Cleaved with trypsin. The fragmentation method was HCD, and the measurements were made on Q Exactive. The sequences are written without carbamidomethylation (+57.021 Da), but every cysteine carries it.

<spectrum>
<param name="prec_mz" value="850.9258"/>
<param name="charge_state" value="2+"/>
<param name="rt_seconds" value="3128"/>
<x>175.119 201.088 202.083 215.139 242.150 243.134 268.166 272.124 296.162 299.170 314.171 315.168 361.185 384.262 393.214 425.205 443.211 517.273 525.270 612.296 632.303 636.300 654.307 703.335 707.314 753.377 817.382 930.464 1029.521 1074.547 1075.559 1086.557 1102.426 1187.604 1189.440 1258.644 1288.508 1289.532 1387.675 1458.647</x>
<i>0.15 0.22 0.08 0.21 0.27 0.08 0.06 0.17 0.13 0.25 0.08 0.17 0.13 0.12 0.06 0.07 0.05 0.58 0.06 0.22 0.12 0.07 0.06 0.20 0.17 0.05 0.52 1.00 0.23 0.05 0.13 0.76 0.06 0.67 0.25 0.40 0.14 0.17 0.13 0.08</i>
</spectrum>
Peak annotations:
y1 175.119
internal AE 201.088
a2 215.139
b2 243.134
internal AEA 272.124
b3-H2O 296.162
internal LNA 299.170
b3 314.171
y3 361.185
b4-H2O 425.205
b4 443.211
y5 517.273
y6 632.303
b7-H2O 654.307
y7 703.335
b8-H2O 753.377
y8 817.382
y9 930.464
y10 1029.521
y11 1086.557
y12 1187.604
y13 1258.644
y14 1387.675
Possible identities:
  ELAEATGVLNADGVADR - 99%
Mods: none; Formula: C70H117N21O28; Monoisotopic mass: 1699.8377 Da; Precursor error: -0.4 ppm; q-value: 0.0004; Neutral mass: 1699.837 Da; Order taken from the database: E1-L2, G13-V14, A15-D16